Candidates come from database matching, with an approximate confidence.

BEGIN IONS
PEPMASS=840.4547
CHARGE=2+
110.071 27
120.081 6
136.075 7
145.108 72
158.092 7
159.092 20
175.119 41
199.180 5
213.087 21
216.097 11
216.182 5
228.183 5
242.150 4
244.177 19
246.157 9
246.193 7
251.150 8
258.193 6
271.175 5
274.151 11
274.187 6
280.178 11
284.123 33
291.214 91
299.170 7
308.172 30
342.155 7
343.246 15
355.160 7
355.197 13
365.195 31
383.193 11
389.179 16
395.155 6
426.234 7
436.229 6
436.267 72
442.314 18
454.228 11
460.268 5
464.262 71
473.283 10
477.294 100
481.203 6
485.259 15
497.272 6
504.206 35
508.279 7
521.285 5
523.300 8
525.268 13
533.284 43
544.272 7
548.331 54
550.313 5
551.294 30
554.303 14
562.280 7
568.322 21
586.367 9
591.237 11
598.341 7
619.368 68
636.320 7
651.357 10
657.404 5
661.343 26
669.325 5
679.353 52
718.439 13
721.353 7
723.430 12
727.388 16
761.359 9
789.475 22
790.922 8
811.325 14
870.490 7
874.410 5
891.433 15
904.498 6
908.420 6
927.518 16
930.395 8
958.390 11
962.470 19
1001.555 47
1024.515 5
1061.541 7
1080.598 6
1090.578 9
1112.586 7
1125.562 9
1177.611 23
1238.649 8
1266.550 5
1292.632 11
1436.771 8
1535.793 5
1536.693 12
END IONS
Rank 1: [iTRAQ4plex]-YGVSQPDAVAAWK[iTRAQ4plex]
Assignment confidence: 99%
Could also be: nothing close
Molecular formula: C72[13C]6H118N18[15N]2O21
Monoisotopic mass: 1678.8922 Da
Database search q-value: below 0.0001
Taxon: Mus musculus
Fragment matches: [(136.075, "imm Y"), (145.108, "whole tag"), (159.092, "imm W"), (213.087, "internal-PD"), (216.097, "internal-SQ"), (242.150, "internal-AVA"), (274.187, "y1-NH3"), (280.178, "a1"), (284.123, "internal-PDA"), (291.214, "y1"), (308.172, "b1"), (365.195, "b2"), (383.193, "internal-PDAV"), (436.267, "a3"), (454.228, "internal-PDAVA"), (460.268, "y2-NH3"), (464.262, "b3"), (477.294, "y2"), (523.300, "a4"), (525.268, "internal-PDAVAA"), (533.284, "b4-H2O"), (548.331, "y3"), (551.294, "b4"), (619.368, "y4"), (651.357, "a5"), (661.343, "b5-H2O"), (679.353, "b5"), (718.439, "y5"), (789.475, "y6"), (874.410, "b7-NH3"), (891.433, "b7"), (904.498, "y7"), (962.470, "b8"), (1001.555, "y8"), (1061.541, "b9"), (1112.586, "y9-NH3")]

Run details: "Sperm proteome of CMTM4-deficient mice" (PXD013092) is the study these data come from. Sampled organism(s): Mus musculus. Experimental condition: material: sperm; itraq mix: Cmtm4 knockout and wild type. Proteins were digested with trypsin. What were the spectra measured on? Q Exactive.